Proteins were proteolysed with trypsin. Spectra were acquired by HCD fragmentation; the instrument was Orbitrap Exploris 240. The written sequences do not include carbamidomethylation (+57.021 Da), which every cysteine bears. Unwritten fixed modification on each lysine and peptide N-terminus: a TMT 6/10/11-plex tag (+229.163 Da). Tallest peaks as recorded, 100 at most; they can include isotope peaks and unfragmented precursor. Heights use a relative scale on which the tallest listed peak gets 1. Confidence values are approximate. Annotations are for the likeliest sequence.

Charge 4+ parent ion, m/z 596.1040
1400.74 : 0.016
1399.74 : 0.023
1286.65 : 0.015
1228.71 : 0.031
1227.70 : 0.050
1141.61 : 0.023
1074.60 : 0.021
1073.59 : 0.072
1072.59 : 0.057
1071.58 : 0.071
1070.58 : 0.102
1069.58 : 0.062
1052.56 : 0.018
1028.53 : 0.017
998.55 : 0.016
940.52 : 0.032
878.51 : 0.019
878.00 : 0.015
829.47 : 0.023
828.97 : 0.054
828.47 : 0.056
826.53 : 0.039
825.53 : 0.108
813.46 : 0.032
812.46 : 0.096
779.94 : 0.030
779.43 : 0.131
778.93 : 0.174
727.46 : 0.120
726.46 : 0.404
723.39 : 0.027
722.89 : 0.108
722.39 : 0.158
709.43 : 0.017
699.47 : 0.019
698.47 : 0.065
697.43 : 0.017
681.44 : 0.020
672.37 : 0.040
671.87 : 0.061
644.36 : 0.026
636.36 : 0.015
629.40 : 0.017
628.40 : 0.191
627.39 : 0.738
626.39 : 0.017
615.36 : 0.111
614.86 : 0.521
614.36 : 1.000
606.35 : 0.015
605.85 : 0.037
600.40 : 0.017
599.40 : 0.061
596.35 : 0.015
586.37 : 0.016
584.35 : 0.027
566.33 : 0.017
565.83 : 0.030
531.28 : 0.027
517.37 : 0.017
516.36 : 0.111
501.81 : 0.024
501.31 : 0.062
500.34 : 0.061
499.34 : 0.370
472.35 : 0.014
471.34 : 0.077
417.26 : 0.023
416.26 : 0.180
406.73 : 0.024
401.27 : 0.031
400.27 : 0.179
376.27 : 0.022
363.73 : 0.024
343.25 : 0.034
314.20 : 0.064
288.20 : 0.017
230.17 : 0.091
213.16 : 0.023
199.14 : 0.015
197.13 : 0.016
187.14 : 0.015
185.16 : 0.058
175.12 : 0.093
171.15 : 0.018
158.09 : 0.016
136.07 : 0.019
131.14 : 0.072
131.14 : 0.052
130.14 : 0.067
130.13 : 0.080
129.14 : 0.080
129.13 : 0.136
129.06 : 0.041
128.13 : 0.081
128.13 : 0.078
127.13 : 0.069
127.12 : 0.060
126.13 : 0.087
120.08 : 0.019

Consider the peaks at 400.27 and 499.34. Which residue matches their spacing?
Spacing 99.07 -> valine (V), residue mass 99.07.

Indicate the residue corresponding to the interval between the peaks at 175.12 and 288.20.
They sit 113.08 apart, and that matches leucine or isoleucine (L/I) (residue mass 113.08).

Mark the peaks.
- y1, 175.12
- y2, 288.20
- y3, 416.26
- y4, 531.28
- y5, 644.36
- y6^2, 501.31
- y7^2, 565.83
- y8, 1227.70
- y8^2, 614.36
- y9^2, 671.87
- y10^2, 722.39
- y11^2, 778.93
- y12^2, 828.47
- y13^2, 878.00
- b1, 343.25
- b2, 400.27
- b3, 499.34
- b4, 627.39
- b5, 726.46
- b6, 825.53
- y1-17, 158.09
- y8-17^2, 605.85
- b5-17, 709.43
- a3, 471.34
- a4, 599.40
- a5, 698.47
- internal-VV-28, 171.15
- internal-VI-28, 185.16
- internal-VV, 199.14
- internal-VI, 213.16
- internal-VIT, 314.20
- internal-PEK, 584.35
- internal-KLD, 586.37
- internal-PEKL, 697.43
- internal-PEKLD, 812.46
- internal-PEKLDQ, 940.52
- intact tag, 230.17
- reporter ion, 126.13
- reporter ion, 127.12
- reporter ion, 127.13
- reporter ion, 128.13
- reporter ion, 128.13
- reporter ion, 129.13
- reporter ion, 129.14
- reporter ion, 130.13
- reporter ion, 130.14
- reporter ion, 131.14
- reporter ion, 131.14
- b2 iso1, 401.27
- y3 iso1, 417.26
- a3 iso1, 472.35
- b3 iso1, 500.34
- y6^2 iso1, 501.81
- y7^2 iso1, 566.33
- a4 iso1, 600.40
- y8-17^2 iso1, 606.35
- y8^2 iso1, 614.86
- y8^2 iso2, 615.36
- b4 iso1, 628.40
- b4 iso2, 629.40
- y9^2 iso1, 672.37
- a5 iso1, 699.47
- y10^2 iso1, 722.89
- y10^2 iso2, 723.39
- b5 iso1, 727.46
- y11^2 iso1, 779.43
- y11^2 iso2, 779.94
- internal-PEKLD iso1, 813.46
- b6 iso1, 826.53
- y12^2 iso1, 828.97
- y12^2 iso2, 829.47
- y13^2 iso1, 878.51
- y8 iso1, 1228.71

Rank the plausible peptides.
LGVQVVITDPEKLDQIR
Estimated confidence: secure

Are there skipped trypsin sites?
Cleavage did not occur after K12; the total is 1.

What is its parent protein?
T-complex protein 1 subunit alpha (Tcp1, P11983), residues 248 to 264.

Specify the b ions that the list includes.
b1, b2, b3, b4, b5 and b6.